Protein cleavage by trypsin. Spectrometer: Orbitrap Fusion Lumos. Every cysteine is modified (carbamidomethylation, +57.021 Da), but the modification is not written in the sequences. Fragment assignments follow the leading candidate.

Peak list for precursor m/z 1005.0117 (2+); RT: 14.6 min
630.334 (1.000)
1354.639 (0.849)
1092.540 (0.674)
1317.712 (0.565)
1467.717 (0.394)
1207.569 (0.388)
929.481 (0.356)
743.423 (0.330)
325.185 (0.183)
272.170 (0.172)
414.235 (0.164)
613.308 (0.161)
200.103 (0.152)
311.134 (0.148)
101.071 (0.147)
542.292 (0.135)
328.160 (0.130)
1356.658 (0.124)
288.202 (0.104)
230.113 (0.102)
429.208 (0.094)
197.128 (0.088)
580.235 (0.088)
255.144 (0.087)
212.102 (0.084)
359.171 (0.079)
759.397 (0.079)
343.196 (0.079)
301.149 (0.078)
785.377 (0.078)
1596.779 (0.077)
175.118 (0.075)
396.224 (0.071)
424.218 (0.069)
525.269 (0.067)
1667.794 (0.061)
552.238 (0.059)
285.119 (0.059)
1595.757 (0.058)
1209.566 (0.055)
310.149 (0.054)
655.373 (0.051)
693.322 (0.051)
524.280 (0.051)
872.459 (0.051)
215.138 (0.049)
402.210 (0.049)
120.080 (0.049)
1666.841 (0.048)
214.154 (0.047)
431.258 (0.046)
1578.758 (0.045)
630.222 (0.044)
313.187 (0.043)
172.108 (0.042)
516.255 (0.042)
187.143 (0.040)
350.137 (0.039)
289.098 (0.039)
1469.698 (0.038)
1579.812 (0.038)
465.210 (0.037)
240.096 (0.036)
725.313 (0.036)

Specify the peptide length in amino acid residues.
A total of 17 residues.

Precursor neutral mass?
It comes to 2008.009 Da, via (m/z − 1.00728) × 2.

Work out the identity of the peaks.
175.118 → y1
272.170 → y2
630.334 → y5
743.423 → y6
872.459 → y7
929.481 → y8
1092.540 → y9
1207.569 → y10
1354.639 → y11
1467.717 → y12
1595.757 → y13
215.138 → b2
343.196 → b3
414.235 → b4
542.292 → b5
655.373 → b6
255.144 → y2-NH3
402.210 → y3-NH3
516.255 → y4-NH3
613.308 → y5-NH3
1578.758 → y13-NH3
197.128 → b2-H2O
325.185 → b3-H2O
396.224 → b4-H2O
524.280 → b5-H2O
525.269 → b5-NH3
187.143 → a2
172.108 → int QA-CO
200.103 → int QA
212.102 → int PN
230.113 → int TQ
301.149 → int TQA
313.187 → int AQI
328.160 → int QAQ
359.171 → int PNF
429.208 → int TQAQ
101.071 → immonium Q
120.080 → immonium F

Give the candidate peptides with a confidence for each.
* LTQAQIFDYGEIPNFPR - 99%

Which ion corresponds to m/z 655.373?
That peak, m/z 655.373, is b6: the first 6 residues (LTQAQI), charge 1+.

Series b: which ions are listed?
b2, b3, b4, b5 and b6.

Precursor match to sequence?
theoretical_mz=1005.0100; error=+1.7 ppm.

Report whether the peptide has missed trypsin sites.
Count: 0.